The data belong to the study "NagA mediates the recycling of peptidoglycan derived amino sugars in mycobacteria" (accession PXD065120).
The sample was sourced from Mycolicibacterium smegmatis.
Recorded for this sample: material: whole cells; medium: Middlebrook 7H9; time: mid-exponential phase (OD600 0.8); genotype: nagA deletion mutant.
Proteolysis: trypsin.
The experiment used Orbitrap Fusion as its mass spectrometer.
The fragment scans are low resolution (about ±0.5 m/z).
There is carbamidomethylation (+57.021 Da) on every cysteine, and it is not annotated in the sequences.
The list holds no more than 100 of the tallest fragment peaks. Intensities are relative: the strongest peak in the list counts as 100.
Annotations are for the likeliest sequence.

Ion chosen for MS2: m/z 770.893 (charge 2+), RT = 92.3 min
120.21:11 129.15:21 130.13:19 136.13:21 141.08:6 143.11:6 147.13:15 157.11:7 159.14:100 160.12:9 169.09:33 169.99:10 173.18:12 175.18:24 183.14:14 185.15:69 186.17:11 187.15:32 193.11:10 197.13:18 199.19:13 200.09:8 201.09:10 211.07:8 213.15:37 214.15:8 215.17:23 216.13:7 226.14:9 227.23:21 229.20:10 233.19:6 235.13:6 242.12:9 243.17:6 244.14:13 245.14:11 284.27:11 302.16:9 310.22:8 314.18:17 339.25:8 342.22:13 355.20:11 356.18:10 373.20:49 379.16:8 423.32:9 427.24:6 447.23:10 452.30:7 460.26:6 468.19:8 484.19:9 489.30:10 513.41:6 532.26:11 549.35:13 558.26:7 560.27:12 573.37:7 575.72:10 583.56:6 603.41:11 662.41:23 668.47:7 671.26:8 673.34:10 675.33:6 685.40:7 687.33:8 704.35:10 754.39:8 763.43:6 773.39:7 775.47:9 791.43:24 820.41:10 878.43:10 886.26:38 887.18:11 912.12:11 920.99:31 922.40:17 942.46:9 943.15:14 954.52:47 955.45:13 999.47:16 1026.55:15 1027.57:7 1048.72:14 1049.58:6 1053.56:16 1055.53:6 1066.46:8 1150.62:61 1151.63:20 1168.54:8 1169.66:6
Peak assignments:
136.13: Imm-Y
157.11: y1-H2O
159.14: Imm-W
175.18: y1
187.15: b2-H2O
244.14: y2-H2O
373.20: b3-H2O
460.26: a4
532.26: y5-NH3
549.35: y5
662.41: y6
773.39: y7-H2O
791.43: y7
954.52: y8
955.45: y8 13C
1053.56: y9
1150.62: y10
1151.63: y10 13C
Best match: FGWPVYEISTVSR - confident
Formula: C73H105N17O20
Calculated mass: 1539.7722 Da
Intensity explained: 33%
Measured neutral mass: 1539.771 Da